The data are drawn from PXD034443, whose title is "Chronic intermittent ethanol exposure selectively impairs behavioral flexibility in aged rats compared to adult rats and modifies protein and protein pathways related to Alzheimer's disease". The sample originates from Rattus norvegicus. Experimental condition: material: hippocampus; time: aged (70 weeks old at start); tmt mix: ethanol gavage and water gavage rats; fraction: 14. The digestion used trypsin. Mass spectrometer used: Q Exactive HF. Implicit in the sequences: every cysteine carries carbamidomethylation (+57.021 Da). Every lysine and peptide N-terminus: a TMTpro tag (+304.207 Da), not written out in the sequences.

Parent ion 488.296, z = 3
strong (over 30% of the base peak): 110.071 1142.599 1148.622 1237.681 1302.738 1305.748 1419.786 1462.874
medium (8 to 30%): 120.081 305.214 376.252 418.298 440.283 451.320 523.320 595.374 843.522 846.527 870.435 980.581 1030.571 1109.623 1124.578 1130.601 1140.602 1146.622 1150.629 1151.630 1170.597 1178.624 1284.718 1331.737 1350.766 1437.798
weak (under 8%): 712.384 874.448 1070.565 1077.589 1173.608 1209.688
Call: IISLDGSK, carrying a sodium ion in place of a proton (+21.982 Da) at an undetermined site
Match confidence: 30%
Next best: something else (70%)
Ions assigned: [(305.214, "tag ion"), (418.298, "b(1)"), (451.320, "y(1)"), (595.374, "y(3)"), (1462.874, "prec")]